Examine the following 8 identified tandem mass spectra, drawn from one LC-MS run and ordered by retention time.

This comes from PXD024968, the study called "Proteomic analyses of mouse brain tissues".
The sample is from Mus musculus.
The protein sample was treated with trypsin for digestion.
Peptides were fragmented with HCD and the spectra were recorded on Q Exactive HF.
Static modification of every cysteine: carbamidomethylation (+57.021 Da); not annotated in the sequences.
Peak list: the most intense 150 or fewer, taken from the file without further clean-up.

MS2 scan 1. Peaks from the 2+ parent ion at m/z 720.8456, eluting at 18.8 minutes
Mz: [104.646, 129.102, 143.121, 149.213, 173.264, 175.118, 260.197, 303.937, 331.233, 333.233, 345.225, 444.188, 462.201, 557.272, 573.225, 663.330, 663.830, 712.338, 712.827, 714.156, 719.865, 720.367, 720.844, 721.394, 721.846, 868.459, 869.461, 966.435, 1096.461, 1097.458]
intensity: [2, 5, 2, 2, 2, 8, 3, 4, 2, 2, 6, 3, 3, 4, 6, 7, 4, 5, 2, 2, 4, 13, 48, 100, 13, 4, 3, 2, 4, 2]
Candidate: DREGDSALHDAVR, high
Elemental formula: C57H93N21O23
Backbone bonds with an ion: 4 of 12
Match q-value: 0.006
Protein: Ankyrin repeat domain-containing protein 2 (Ankrd2, Q9WV06)
Position in protein: 246-258
Explained peaks: 175.12 -> y1 | 345.23 -> y3 | 573.23 -> b5 | 663.33 -> y12^2 | 663.83 -> y12^2 M+1 | 720.84 -> p^2 | 868.46 -> y8 | 869.46 -> y8 M+1 | 1096.46 -> b10 | 1097.46 -> b10 M+1

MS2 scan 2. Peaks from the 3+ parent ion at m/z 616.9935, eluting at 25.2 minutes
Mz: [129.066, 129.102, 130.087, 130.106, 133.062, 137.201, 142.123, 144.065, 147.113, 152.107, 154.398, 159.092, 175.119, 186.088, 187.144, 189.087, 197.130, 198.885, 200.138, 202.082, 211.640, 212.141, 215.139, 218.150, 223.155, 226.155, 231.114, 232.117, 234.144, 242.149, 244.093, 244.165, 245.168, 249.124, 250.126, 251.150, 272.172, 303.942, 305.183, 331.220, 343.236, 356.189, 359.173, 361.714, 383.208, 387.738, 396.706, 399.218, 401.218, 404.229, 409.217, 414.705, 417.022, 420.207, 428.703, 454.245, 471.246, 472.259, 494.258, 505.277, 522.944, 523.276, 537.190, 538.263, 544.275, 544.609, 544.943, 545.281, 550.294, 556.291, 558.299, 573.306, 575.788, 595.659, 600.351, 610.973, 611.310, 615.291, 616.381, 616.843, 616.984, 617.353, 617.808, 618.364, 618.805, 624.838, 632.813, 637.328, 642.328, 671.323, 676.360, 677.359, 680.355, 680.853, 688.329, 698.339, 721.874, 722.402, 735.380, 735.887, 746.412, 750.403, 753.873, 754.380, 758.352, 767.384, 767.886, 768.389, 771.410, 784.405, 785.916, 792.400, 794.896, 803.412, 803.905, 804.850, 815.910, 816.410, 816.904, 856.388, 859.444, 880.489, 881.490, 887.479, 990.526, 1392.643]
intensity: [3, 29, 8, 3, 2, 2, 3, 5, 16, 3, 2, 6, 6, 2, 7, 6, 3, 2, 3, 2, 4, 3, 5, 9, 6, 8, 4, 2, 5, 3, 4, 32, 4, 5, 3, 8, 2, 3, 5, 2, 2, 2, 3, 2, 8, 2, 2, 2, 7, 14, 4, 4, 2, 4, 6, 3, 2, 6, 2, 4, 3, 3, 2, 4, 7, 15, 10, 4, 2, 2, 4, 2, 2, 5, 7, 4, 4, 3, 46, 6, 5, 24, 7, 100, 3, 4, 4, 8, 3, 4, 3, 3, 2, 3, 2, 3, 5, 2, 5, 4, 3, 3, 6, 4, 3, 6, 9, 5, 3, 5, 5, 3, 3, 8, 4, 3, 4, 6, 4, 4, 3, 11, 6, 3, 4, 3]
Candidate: LTM(+15.99)KNDHISAHLEVPK, very high
Elemental formula: C80H133N23O25S
Backbone bonds with an ion: 9 of 15
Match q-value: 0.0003
Protein: Titin (Ttn, A2ASS6)
Position in protein: 16222-16237
Explained peaks: 129.10 -> y1-18 | 130.09 -> y1-17 | 130.11 -> y1-18 M+1 | 147.11 -> y1 | 187.14 -> a2 | 197.13 -> b2-18 | 215.14 -> b2 | 226.16 -> y2-18 | 244.17 -> y2 | 245.17 -> y2 M+1 | 343.24 -> y3 | 361.71 -> y6^2 | 409.22 -> internal-HISA | 428.70 -> b7^2 | 472.26 -> b4-18 | 595.66 -> p-64^3 | 632.81 -> b11^2 | 680.36 -> y12^2 | 680.85 -> y12^2 M+1 | 753.87 -> b13^2 | 754.38 -> b13^2 M+1 | 792.40 -> b7-64 | 794.90 -> b14-17^2 | 803.41 -> b14^2 | 859.44 -> y15-18^2 | 880.49 -> y8 | 881.49 -> y8 M+1

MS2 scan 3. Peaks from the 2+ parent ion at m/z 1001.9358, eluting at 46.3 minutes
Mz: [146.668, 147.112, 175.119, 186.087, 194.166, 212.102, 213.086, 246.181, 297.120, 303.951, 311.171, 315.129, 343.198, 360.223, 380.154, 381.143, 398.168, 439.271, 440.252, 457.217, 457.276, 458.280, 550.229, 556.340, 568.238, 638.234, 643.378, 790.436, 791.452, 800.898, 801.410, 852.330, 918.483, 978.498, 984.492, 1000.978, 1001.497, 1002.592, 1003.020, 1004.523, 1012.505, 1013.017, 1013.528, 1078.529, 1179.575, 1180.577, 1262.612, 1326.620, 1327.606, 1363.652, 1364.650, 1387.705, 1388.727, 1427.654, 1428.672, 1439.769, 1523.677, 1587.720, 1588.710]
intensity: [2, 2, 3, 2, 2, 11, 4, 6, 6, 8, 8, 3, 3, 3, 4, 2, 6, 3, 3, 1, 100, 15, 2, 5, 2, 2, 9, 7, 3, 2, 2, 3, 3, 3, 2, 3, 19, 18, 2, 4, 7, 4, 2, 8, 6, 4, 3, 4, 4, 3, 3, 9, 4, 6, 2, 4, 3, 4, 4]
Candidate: EGQTCTM(+15.99)TCQFSVPNVK, very high
Elemental formula: C81H131N23O30S3
Backbone bonds with an ion: 12 of 16
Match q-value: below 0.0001
Protein: Titin (Ttn, A2ASS6)
Position in protein: 9646-9662
Explained peaks: 147.11 -> y1 | 186.09 -> internal-GQ | 212.10 -> internal-PN | 246.18 -> y2 | 297.12 -> b3-18 | 311.17 -> internal-VPN | 315.13 -> b3 | 343.20 -> y3-17 | 360.22 -> y3 | 398.17 -> b4-18 | 440.25 -> y4-17 | 457.28 -> y4 | 458.28 -> y4 M+1 | 556.34 -> y5 | 643.38 -> y6 | 790.44 -> y7 | 1078.53 -> y9 | 1179.58 -> y10 | 1180.58 -> y10 M+1 | 1262.61 -> y11-64 | 1326.62 -> y11 | 1427.65 -> y12

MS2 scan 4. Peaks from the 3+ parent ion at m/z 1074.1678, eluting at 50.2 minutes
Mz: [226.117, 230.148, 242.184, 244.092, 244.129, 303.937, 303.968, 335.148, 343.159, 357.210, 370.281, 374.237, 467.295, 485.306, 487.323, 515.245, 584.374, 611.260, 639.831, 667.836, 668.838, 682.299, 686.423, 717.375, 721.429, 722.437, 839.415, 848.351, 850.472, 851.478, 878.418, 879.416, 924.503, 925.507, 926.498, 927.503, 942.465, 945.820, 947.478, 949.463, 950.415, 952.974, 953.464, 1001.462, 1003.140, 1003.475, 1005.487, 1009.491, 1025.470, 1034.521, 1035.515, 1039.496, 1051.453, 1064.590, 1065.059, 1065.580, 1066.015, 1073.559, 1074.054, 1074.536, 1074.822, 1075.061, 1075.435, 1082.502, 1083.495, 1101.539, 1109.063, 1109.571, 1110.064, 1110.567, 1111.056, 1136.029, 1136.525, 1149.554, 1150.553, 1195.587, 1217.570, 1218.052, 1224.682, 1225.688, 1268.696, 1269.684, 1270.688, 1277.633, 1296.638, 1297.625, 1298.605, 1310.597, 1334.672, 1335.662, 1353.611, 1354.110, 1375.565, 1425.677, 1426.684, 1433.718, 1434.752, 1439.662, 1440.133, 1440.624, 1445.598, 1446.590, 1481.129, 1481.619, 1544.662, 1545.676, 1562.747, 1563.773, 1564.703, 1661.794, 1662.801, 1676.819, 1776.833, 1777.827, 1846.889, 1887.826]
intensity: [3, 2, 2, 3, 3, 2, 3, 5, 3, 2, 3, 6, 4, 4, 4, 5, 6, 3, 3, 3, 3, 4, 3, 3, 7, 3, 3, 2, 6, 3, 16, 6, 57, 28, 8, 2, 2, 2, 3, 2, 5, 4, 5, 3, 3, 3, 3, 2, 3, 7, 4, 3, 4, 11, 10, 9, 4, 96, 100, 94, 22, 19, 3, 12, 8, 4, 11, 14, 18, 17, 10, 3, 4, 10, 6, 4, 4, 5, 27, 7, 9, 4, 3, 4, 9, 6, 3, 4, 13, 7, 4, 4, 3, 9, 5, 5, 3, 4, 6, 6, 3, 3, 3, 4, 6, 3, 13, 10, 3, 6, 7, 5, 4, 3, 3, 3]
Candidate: VDKGDSGQYTCYAVNEVGKDSCTAQLNIK, very high
Elemental formula: C134H214N38O50S2
Backbone bonds with an ion: 20 of 28
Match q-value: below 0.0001
Protein: Titin (Ttn, A2ASS6)
Position in protein: 9103-9131
Explained peaks: 343.16 -> internal-VNE | 357.21 -> y3-17 | 374.24 -> y3 | 487.32 -> y4 | 515.25 -> b5 | 667.84 -> y12^2 | 686.42 -> y6 | 717.38 -> y13^2 | 947.48 -> y8 | 950.42 -> b9 | 1005.49 -> y18^2 | 1034.52 -> y9 | 1051.45 -> b10 | 1136.03 -> y20^2 | 1136.53 -> y20^2 M+1 | 1149.55 -> y10 | 1150.55 -> y10 M+1 | 1217.57 -> y21^2 | 1277.63 -> y11 | 1334.67 -> y12 | 1353.61 -> y24^2 | 1354.11 -> y24^2 M+1 | 1433.72 -> y13 | 1439.66 -> y26^2 | 1445.60 -> b13 | 1446.59 -> b13 M+1 | 1481.13 -> b27^2 | 1481.62 -> b27^2 M+1 | 1544.66 -> b14 | 1545.68 -> b14 M+1 | 1562.75 -> y14 | 1676.82 -> y15 | 1846.89 -> y17
Further peaks fit a co-eluting peptide: KLKDVHETLGFPVAFECR, charge 2, m/z 1073.56; its peaks: 242.18 -> b2 | 335.15 -> y2 | 370.28 -> b3 | 485.31 -> b4 | 584.37 -> b5 | 611.26 -> y4 | 682.30 -> y5 | 721.43 -> b6 | 850.47 -> b7 | 878.42 -> y7 | 1082.50 -> y9 | 1195.59 -> y10 | 1268.70 -> b11 | 1296.64 -> y11 | 1425.68 -> y12 | 1661.79 -> y14 | 1776.83 -> y15

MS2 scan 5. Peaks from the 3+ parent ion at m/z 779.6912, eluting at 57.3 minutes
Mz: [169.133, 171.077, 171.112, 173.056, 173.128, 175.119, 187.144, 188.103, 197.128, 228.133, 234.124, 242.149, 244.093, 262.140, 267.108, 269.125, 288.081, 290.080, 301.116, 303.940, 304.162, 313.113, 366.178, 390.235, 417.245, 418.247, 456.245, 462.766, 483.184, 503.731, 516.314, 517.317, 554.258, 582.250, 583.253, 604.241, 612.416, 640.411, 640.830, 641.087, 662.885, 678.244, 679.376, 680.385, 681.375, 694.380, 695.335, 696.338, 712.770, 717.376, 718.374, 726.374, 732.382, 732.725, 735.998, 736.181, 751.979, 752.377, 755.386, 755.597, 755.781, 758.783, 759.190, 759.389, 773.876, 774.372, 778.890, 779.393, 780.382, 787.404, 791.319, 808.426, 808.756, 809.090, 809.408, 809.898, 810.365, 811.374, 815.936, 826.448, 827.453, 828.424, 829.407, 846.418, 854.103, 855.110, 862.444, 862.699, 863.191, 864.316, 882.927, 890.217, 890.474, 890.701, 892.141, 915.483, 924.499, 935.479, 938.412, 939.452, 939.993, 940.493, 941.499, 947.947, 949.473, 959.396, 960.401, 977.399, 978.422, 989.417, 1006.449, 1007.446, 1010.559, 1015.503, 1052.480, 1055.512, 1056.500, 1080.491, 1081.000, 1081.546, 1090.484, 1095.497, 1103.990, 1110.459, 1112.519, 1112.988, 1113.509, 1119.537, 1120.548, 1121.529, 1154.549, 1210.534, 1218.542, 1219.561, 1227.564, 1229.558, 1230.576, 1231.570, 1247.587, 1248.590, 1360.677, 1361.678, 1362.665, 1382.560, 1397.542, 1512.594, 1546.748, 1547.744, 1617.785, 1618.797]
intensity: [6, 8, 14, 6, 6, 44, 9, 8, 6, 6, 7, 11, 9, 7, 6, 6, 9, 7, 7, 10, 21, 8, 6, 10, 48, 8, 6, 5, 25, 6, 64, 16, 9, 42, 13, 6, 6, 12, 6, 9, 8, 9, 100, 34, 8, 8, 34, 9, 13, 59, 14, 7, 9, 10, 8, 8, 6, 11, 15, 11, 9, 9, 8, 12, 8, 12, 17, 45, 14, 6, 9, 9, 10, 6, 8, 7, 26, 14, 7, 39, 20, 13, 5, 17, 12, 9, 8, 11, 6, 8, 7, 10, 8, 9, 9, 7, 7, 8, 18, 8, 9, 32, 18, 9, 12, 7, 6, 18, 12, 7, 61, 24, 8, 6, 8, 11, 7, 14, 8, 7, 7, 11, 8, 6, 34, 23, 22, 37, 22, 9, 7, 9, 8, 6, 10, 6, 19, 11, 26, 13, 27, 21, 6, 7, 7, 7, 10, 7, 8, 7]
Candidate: IGGSEEM(+15.99)AWLQICEPTEKDK, high
Elemental formula: C99H157N25O36S2
Backbone bonds with an ion: 13 of 19
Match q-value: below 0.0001
Protein: Myomesin 2 (Myom2, Q14BI5)
Position in protein: 1279-1298
Explained peaks: 171.11 -> b2 | 228.13 -> b3 | 262.14 -> y2 | 390.24 -> y3 | 456.25 -> internal-PTEK | 503.73 -> y8^2 | 717.38 -> y6 | 718.37 -> y6 M+1 | 773.88 -> y12^2 | 774.37 -> y12^2 M+1 | 791.32 -> b8 | 809.41 -> y13^2 | 846.42 -> y7 | 882.93 -> y14^2 | 959.40 -> b9-18 | 960.40 -> b9-18 M+1 | 977.40 -> b9 | 989.42 -> y8-17 | 1006.45 -> y8 | 1007.45 -> y8 M+1 | 1090.48 -> b10 | 1103.99 -> y19-17^2 | 1119.54 -> y9 | 1120.55 -> y9 M+1 | 1154.55 -> b11-64 | 1218.54 -> b11 | 1229.56 -> y10-18 | 1230.58 -> y10-17 | 1231.57 -> y10-17 M+1 | 1247.59 -> y10 | 1248.59 -> y10 M+1 | 1360.68 -> y11 | 1361.68 -> y11 M+1 | 1546.75 -> y12 | 1547.74 -> y12 M+1 | 1617.79 -> y13 | 1618.80 -> y13 M+1

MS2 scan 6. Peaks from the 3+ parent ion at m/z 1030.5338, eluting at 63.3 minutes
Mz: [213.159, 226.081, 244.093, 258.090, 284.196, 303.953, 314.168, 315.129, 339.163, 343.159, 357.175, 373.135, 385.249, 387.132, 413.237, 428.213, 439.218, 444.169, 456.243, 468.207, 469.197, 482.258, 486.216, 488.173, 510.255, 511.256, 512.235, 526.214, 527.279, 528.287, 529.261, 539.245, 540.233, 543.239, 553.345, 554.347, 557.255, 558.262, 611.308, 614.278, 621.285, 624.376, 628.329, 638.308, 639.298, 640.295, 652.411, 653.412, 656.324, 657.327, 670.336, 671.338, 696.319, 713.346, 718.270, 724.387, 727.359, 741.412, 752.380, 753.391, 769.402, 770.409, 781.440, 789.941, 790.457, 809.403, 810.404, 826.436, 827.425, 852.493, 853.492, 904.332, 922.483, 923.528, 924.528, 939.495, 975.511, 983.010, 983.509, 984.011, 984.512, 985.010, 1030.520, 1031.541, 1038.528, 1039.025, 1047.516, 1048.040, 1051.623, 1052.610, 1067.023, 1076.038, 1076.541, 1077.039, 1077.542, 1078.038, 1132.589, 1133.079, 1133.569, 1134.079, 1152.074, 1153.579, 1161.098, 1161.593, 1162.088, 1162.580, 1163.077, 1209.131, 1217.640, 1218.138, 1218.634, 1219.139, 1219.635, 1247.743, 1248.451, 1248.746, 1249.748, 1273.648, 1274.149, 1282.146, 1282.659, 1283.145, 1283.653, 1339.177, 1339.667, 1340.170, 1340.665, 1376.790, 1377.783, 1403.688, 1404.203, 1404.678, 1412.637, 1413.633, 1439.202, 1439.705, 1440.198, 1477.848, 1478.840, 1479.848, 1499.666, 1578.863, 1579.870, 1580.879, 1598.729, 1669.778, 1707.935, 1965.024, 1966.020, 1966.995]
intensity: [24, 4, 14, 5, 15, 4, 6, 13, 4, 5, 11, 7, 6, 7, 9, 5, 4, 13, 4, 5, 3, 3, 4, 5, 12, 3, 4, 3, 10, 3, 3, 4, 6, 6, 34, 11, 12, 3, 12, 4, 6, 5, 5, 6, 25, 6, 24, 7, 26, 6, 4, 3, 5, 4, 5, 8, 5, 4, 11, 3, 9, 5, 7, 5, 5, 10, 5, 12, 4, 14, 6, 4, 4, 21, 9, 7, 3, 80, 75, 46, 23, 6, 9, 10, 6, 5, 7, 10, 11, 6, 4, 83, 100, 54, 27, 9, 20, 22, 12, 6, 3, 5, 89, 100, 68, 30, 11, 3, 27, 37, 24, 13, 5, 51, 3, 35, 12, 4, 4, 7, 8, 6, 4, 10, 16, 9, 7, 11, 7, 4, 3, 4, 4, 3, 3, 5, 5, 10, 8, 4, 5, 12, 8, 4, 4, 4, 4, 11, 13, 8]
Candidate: VLAENEIGIGEPCETTEPVKAAEVPAPIR, very high
Elemental formula: C134H221N35O46S
Backbone bonds with an ion: 21 of 28
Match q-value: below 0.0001
Protein: Titin (Ttn, A2ASS6)
Position in protein: 29228-29256
Explained peaks: 213.16 -> b2 | 226.08 -> internal-EN-18 | 244.09 -> internal-EN | 258.09 -> internal-PC | 284.20 -> b3 | 314.17 -> internal-LAE | 315.13 -> internal-AEN | 339.16 -> internal-NEI-18 | 357.18 -> internal-NEI | 373.14 -> internal-ENE | 385.25 -> y3 | 387.13 -> internal-EPC | 413.24 -> b4 | 428.21 -> internal-LAEN | 444.17 -> internal-AENE | 486.22 -> internal-ENEI | 510.26 -> b5-17 | 511.26 -> b5-17 M+1 | 527.28 -> b5 | 528.29 -> b5 M+1 | 553.35 -> y5 | 554.35 -> y5 M+1 | 624.38 -> y12^2 | 628.33 -> a6 | 638.31 -> b6-18 | 639.30 -> b6-17 | 640.30 -> b6-17 M+1 | 652.41 -> y6 | 653.41 -> y6 M+1 | 656.32 -> b6 | 657.33 -> b6 M+1 | 718.27 -> internal-PCETTE | 741.41 -> a7 | 752.38 -> b7-17 | 769.40 -> b7 | 770.41 -> b7 M+1 | 781.44 -> y15-17^2 | 789.94 -> y15^2 | 809.40 -> b8-17 | 810.40 -> b8-17 M+1 | 826.44 -> b8 | 852.49 -> y8 | 853.49 -> y8 M+1 | 922.48 -> b9-17 | 923.53 -> y9 | 924.53 -> y9 M+1 | 939.50 -> b9 | 983.01 -> y18^2 | 983.51 -> y18^2 M+1 | 984.01 -> y18^2 M+2 | 984.51 -> y18^2 M+3 | 1038.53 -> y19-18^2 | 1039.03 -> y19-18^2 M+1 | 1047.52 -> y19^2 | 1051.62 -> y10 | 1067.02 -> y20-18^2 | 1076.04 -> y20^2 | 1076.54 -> y20^2 M+1 | 1077.04 -> y20^2 M+2 | 1077.54 -> y20^2 M+3 | 1132.59 -> y21^2 | 1152.07 -> y22-18^2 | 1161.10 -> y22^2 | 1161.59 -> y22^2 M+1 | 1162.09 -> y22^2 M+2 | 1162.58 -> y22^2 M+3 | 1217.64 -> y23^2 | 1218.14 -> y23^2 M+1 | 1218.63 -> y23^2 M+2 | 1219.14 -> y23^2 M+3 | 1247.74 -> y12 | 1248.75 -> y12 M+1 | 1249.75 -> y12 M+2 | 1273.65 -> y24-17^2 | 1274.15 -> y24-17^2 M+1 | 1282.15 -> y24^2 | 1339.18 -> y25^2 | 1339.67 -> y25^2 M+1 | 1340.17 -> y25^2 M+2 | 1340.67 -> y25^2 M+3 | 1376.79 -> y13 | 1377.78 -> y13 M+1 | 1403.69 -> y26^2 | 1439.20 -> y27^2 | 1439.71 -> y27^2 M+1 | 1440.20 -> y27^2 M+2 | 1477.85 -> y14 | 1478.84 -> y14 M+1 | 1479.85 -> y14 M+2 | 1578.86 -> y15 | 1579.87 -> y15 M+1 | 1580.88 -> y15 M+2 | 1707.94 -> y16 | 1965.02 -> y18 | 1966.02 -> y18 M+1

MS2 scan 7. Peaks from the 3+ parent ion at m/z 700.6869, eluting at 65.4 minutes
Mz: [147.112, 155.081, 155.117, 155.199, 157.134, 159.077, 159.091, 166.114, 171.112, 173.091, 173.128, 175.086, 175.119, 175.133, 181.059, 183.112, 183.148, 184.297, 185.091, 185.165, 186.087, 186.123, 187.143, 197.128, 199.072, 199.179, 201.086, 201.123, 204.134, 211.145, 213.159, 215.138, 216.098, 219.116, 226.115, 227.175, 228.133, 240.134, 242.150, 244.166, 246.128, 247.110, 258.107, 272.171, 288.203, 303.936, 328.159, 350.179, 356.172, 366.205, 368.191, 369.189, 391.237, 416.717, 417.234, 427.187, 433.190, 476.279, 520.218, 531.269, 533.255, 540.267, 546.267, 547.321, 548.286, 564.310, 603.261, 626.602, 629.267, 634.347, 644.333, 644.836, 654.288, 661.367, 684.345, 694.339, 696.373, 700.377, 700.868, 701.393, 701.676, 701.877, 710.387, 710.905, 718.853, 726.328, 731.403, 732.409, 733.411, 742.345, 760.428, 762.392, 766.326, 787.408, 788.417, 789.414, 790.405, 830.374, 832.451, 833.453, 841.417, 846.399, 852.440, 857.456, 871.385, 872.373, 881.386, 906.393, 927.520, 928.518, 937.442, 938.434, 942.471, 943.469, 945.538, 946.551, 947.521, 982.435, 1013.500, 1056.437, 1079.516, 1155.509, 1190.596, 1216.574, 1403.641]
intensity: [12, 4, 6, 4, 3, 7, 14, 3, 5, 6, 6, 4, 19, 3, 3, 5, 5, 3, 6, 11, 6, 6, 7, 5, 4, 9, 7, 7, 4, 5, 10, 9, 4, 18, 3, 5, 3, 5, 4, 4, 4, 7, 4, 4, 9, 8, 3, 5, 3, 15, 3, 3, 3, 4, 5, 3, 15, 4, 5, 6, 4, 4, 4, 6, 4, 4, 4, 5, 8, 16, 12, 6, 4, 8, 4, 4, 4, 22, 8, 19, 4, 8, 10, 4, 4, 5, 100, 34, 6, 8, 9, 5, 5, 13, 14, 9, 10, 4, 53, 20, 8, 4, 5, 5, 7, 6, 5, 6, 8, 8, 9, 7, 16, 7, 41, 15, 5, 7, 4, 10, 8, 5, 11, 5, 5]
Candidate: M(+15.99)VWSTYSANVLTPSATVTR, very high
Elemental formula: C92H146N24O30S
Backbone bonds with an ion: 11 of 18
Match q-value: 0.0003
Protein: Titin (Ttn, A2ASS6)
Position in protein: 20130-20148
Explained peaks: 155.08 -> internal-AT-18 | 159.08 -> internal-SA | 159.09 -> immonium W | 173.09 -> internal-AT | 173.13 -> internal-TV-28 | 175.12 -> y1 | 183.11 -> b2-64 | 185.09 -> internal-PS | 185.17 -> internal-VL-28 | 186.09 -> internal-AN | 187.14 -> internal-LT-28 | 197.13 -> internal-LT-18 | 201.12 -> internal-TV | 213.16 -> internal-VL | 215.14 -> internal-LT | 219.12 -> a2 | 247.11 -> b2 | 366.21 -> y7^2 | 369.19 -> b3-64 | 433.19 -> b3 | 476.28 -> y4 | 520.22 -> b4 | 547.32 -> y5 | 603.26 -> b5-18 | 634.35 -> y6 | 731.40 -> y7 | 732.41 -> y7 M+1 | 733.41 -> y7 M+2 | 766.33 -> b6-18 | 832.45 -> y8 | 833.45 -> y8 M+1 | 927.52 -> y9-18 | 928.52 -> y9-18 M+1 | 945.54 -> y9 | 1056.44 -> b9 | 1155.51 -> b10

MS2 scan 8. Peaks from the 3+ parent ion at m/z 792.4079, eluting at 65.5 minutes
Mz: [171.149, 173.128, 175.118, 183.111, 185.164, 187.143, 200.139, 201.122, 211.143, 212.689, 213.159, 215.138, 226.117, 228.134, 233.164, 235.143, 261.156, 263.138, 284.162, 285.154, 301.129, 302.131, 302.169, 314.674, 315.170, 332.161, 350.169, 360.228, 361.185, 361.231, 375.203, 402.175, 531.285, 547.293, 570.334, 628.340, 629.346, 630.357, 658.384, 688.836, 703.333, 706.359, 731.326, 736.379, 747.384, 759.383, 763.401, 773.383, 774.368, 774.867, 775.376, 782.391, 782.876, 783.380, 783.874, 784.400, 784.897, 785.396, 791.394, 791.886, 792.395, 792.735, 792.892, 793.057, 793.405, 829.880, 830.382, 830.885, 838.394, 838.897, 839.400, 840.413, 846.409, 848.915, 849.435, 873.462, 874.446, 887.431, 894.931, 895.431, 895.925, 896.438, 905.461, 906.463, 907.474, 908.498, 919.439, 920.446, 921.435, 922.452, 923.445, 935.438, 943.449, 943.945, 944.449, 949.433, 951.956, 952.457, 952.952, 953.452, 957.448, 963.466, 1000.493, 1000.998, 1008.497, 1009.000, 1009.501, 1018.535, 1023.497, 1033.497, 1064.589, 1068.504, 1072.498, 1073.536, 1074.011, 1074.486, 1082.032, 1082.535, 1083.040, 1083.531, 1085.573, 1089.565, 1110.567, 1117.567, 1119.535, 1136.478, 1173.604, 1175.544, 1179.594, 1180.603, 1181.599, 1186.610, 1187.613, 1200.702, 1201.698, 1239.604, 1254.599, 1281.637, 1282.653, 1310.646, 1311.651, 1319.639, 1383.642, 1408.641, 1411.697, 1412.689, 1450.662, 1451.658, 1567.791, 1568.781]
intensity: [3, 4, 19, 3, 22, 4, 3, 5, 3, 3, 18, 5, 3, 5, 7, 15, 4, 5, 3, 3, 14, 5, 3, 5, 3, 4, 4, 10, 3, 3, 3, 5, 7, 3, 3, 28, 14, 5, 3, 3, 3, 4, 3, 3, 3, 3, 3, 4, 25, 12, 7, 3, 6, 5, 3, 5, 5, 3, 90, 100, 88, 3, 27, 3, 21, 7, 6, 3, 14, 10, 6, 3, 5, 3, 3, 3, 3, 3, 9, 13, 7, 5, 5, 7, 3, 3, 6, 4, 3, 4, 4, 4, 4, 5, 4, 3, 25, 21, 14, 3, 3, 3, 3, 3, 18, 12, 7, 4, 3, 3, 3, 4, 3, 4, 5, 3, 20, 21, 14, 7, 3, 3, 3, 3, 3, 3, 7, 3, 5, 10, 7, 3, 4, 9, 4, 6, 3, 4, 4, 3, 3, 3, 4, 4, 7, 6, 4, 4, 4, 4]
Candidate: LVFLNLQGNSLCQEEGIRER, high
Elemental formula: C101H167N31O33S
Backbone bonds with an ion: 8 of 19
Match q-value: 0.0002
Protein: Geranylgeranyl transferase type-2 subunit alpha (Rabggta, Q9JHK4)
Position in protein: 535-554
Explained peaks: 175.12 -> y1 | 185.16 -> a2 | 213.16 -> b2 | 360.23 -> b3 | 361.23 -> b3 M+1 | 375.20 -> internal-FLN | 570.33 -> b5-17 | 688.84 -> y11^2 | 774.37 -> y13^2 | 774.87 -> y13^2 M+1 | 775.38 -> y13^2 M+2 | 829.88 -> y14-17^2 | 830.38 -> y14-17^2 M+1 | 830.89 -> y14-17^2 M+2 | 838.39 -> y14^2 | 838.90 -> y14^2 M+1 | 839.40 -> y14^2 M+2 | 894.93 -> y15^2 | 895.43 -> y15^2 M+1 | 895.93 -> y15^2 M+2 | 943.45 -> y16-17^2 | 943.95 -> y16-17^2 M+1 | 944.45 -> y16-17^2 M+2 | 951.96 -> y16^2 | 952.46 -> y16^2 M+1 | 952.95 -> y16^2 M+2 | 953.45 -> y16^2 M+3 | 1008.50 -> y17^2 | 1009.00 -> y17^2 M+1 | 1009.50 -> y17^2 M+2 | 1082.03 -> y18^2 | 1082.54 -> y18^2 M+1 | 1083.04 -> y18^2 M+2